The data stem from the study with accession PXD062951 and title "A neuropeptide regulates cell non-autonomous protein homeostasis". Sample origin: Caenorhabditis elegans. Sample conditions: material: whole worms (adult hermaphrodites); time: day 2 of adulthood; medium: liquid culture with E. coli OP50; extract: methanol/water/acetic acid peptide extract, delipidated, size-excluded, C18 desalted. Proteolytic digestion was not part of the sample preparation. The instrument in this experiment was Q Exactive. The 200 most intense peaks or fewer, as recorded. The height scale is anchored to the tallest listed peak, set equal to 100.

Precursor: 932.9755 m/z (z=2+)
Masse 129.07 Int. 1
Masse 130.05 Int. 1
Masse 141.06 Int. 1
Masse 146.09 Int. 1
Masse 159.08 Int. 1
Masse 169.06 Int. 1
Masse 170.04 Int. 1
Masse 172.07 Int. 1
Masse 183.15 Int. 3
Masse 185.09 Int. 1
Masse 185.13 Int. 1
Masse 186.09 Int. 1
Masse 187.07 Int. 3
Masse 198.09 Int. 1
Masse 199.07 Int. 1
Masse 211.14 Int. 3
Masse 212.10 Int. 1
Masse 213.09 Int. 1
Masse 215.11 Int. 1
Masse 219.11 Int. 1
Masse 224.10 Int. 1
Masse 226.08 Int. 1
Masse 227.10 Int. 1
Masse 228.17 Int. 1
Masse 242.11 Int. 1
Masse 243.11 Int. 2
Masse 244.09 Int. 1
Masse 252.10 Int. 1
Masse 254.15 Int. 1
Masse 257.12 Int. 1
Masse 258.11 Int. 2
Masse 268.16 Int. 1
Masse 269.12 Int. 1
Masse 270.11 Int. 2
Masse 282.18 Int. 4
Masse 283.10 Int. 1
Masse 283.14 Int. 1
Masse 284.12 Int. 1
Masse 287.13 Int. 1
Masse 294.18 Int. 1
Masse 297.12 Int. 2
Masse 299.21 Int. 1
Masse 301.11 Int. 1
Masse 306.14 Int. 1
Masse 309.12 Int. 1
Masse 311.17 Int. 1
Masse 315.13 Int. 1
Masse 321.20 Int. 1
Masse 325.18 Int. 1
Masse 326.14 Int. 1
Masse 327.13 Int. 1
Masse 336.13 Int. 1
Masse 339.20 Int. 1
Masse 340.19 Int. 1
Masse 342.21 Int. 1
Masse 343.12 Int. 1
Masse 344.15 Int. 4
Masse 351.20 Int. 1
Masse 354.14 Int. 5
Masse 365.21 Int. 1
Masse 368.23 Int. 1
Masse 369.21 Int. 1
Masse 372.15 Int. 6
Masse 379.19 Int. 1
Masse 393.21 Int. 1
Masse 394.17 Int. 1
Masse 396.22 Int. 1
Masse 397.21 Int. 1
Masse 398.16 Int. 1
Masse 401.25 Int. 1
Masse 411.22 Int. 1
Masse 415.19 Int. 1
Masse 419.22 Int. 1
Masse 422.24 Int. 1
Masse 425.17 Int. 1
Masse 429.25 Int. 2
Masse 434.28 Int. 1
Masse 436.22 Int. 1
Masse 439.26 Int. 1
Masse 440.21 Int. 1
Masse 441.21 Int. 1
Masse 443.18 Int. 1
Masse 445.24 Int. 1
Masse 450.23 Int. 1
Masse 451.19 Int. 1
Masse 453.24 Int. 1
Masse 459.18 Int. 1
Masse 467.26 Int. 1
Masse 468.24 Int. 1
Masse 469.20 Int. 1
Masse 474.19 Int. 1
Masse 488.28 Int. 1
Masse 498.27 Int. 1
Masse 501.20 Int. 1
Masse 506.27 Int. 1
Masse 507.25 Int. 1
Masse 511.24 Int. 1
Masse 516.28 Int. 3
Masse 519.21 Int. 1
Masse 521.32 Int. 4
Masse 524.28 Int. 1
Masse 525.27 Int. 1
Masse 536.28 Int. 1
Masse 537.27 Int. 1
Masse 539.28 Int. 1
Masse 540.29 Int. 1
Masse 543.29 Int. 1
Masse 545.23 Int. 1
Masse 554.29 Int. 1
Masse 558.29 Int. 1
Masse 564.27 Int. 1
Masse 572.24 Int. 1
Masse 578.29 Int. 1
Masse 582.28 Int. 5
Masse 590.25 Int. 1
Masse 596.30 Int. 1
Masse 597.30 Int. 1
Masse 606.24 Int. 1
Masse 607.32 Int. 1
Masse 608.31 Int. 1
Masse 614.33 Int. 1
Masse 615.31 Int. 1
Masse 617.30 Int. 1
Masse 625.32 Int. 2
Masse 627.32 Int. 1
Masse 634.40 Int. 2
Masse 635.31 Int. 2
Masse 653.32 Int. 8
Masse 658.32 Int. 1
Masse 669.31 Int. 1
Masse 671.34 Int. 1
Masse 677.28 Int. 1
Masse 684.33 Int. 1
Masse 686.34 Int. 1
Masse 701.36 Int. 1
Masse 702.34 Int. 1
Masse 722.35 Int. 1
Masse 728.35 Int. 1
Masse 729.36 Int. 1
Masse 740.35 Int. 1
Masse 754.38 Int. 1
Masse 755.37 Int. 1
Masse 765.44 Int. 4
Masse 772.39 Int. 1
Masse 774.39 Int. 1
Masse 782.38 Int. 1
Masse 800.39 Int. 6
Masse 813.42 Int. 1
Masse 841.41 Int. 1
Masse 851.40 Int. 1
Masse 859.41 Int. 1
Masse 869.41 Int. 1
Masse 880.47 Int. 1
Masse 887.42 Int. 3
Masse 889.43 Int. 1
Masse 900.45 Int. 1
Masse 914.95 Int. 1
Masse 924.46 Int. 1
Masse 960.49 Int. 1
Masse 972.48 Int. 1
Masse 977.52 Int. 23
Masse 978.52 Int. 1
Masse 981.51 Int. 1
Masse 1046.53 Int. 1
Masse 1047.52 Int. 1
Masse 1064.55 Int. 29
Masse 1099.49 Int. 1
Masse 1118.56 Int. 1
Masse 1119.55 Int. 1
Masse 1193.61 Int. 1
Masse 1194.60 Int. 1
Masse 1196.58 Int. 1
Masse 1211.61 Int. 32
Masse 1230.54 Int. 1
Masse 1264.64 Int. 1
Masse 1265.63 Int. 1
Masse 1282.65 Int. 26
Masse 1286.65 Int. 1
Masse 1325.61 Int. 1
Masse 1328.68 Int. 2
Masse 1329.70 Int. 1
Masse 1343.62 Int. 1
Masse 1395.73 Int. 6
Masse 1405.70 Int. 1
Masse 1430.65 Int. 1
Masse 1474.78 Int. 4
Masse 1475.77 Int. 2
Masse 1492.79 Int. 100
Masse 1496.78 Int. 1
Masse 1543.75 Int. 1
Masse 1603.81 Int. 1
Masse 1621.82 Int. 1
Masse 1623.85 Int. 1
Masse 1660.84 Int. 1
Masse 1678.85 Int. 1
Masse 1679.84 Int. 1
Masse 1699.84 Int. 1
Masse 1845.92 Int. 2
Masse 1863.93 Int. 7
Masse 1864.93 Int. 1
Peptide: GGAGEPLAFSPDMLSLRF
Confidence: 0.90
Modifications: none | Calculated mass: 1863.9189 Da | Error: +9.4 ppm | Explained intensity: 15% | Bonds covered: 13 of 17 | Organism: Caenorhabditis elegans
Labelled peaks: b3 (186.09); b4 (243.11); b5 (372.15); b6 (469.20); b7 (582.28); b8 (653.32); b9 (800.39); b10 (887.42); b12 (1099.49); b13 (1230.54); b14 (1343.62); b15 (1430.65); b17 (1699.84); y8-H2O (960.49); y9-H2O (1047.52); y10-H2O (1194.60); y11-H2O (1265.63); b5-H2O (354.14); b6-H2O (451.19); b7-H2O (564.27); b8-H2O (635.31); b9-H2O (782.38); b10-H2O (869.41); b14-H2O (1325.61); a4 (215.11); a5 (344.15); a7 (554.29); a8 (625.32); a9 (772.39)